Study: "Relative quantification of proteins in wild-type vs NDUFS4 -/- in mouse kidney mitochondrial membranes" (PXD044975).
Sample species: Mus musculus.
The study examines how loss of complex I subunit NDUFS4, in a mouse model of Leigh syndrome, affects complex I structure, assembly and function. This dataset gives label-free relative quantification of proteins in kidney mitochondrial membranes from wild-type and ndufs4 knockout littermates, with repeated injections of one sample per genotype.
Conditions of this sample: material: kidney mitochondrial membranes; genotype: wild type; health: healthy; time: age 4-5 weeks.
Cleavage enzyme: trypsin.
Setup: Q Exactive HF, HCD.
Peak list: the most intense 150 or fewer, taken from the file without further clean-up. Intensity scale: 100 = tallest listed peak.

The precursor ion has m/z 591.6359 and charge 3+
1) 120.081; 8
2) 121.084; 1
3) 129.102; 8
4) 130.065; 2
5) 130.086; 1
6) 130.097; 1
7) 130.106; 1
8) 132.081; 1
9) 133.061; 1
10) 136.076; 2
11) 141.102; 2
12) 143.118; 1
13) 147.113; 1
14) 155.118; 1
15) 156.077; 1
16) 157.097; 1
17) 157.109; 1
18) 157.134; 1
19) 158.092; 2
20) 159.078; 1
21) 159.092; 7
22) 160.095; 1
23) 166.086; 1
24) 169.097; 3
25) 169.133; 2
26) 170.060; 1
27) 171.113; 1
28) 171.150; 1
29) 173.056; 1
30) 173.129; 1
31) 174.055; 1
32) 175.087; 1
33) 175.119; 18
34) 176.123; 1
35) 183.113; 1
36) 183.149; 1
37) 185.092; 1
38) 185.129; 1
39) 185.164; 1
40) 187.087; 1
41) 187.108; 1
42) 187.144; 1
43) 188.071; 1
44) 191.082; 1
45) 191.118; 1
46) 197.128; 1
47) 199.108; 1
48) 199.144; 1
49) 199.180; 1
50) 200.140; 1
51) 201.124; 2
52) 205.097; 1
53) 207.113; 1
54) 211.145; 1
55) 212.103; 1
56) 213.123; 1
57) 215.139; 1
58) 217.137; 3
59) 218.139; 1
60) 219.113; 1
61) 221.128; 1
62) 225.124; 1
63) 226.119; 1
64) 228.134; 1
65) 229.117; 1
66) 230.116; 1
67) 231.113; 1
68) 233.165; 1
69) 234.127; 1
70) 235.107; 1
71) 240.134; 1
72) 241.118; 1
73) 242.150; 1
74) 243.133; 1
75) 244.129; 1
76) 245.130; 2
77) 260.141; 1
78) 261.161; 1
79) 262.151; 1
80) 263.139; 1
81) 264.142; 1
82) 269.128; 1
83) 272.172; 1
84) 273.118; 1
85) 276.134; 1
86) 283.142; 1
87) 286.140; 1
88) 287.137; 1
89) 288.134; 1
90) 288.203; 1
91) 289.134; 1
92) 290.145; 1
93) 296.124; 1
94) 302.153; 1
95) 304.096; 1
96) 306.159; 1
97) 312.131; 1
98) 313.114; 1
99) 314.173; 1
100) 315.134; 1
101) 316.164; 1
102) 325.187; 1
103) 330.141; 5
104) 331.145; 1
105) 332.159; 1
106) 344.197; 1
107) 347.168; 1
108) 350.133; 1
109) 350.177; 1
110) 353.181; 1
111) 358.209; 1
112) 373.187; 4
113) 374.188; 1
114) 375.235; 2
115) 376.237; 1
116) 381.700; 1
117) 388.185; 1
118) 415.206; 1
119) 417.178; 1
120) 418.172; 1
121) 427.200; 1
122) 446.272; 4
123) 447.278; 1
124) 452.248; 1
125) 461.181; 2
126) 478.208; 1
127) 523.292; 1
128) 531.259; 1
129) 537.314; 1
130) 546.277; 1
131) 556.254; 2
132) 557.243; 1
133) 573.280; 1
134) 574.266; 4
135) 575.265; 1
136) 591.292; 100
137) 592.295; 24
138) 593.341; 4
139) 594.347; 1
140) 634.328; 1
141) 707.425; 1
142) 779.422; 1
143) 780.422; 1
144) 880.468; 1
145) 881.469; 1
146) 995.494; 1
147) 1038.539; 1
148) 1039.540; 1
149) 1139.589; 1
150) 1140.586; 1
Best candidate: GVSFDKTSATWFALSR
Match confidence: 0.99
Modifications: none | Mass error: -2.0 ppm | Explained intensity: 30% | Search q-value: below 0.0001 | Source protein: Sodium/potassium-transporting ATPase subunit alpha-1 (Atp1a1, Q8VDN2) | Neutral mass: 1771.886 Da | Specificity: one end was not made by the enzyme
Marked peaks: 175.119 -> y1+, 262.151 -> y2+, 375.235 -> y3+, 446.272 -> y4+, 593.341 -> y5+, 779.422 -> y6+, 880.468 -> y7+, 1038.539 -> y9+, 1139.589 -> y10+, 157.097 -> b2+, 244.129 -> b3+, 157.109 -> y1-H2O+, 158.092 -> y1-NH3+, 358.209 -> y3-NH3+, 381.700 -> y6-NH3++, 226.119 -> b3-H2O+, 373.187 -> b4-H2O+, 129.102 -> a2+, 157.134 -> internal AL-CO, 159.078 -> internal SA, 169.097 -> internal VS-H2O, 173.129 -> internal LS-CO, 183.113 -> internal LS-H2O, 185.129 -> internal AL, 187.108 -> internal VS, 191.118 -> internal FA-CO, 201.124 -> internal LS, 207.113 -> internal SF-CO, 219.113 -> internal FA, 235.107 -> internal SF, 260.141 -> internal TW-CO, 288.134 -> internal TW, 350.133 -> internal SFD, 120.081 -> imm. F, 159.092 -> imm. W, 121.084 -> imm. F iso1, 160.095 -> imm. W iso1, 176.123 -> y1+ iso1, 374.188 -> b4-H2O+ iso1, 376.237 -> y3+ iso1, 447.278 -> y4+ iso1, 594.347 -> y5+ iso1, 780.422 -> y6+ iso1, 881.469 -> y7+ iso1, 1039.540 -> y9+ iso1, 1140.586 -> y10+ iso1